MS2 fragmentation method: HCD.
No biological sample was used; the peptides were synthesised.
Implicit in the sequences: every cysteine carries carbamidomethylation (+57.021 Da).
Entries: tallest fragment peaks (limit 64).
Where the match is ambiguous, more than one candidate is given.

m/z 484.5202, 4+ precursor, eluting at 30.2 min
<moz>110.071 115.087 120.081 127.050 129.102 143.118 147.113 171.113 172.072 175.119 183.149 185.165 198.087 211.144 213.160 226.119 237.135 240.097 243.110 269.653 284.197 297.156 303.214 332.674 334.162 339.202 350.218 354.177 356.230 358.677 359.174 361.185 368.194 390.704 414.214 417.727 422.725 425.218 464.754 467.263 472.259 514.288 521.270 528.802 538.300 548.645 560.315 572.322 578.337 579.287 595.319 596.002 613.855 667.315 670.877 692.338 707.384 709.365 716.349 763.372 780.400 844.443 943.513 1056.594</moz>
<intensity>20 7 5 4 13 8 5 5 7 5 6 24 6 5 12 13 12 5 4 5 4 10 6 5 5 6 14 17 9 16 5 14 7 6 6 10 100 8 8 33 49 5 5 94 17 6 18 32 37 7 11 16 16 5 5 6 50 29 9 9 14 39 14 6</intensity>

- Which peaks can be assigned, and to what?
  y6^2	422.725
y8^2	528.802
y5	707.384
y7^2	472.259
y6	844.443
y9^2	578.337
b4	467.263
b7	709.365
internal VI-CO	185.165
immonium H	110.071
y4	560.315
internal PQQ	354.177
b5	538.300
y10^2	613.855
internal IVH	350.218
y7	943.513
b8	780.400
internal PQ	226.119
y1-H2O	129.102
internal VI	213.160
internal VH	237.135
b6	595.319
b8-NH3	763.372
internal PQQA	425.218
internal AV-CO	143.118
internal GN	172.072
y2	303.214
a2	183.149
y6-NH3^2	414.214
y8	1056.594
b7-NH3	692.338
b3	339.202
y1	147.113
immonium F	120.081
b2	211.144
b5-NH3	521.270
internal AV	171.113
y11^2	670.877
internal AVI	284.197
internal AGN	243.110

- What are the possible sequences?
  LPQQAGNAVIVHFQERK [fairly confident, 90%]; else PLQQAGNAVIVHFQERK [doubtful, 5%]

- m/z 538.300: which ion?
  Assignment for m/z 538.300: b5, i.e. the first 5 residues (LPQQA), charge 1+.

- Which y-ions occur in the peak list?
  y1, y2, y4, y5, y6, y7, y8, y9, y10 and y11.

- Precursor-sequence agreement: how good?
  We calculate m/z 484.5194, so the error is +1.6 ppm.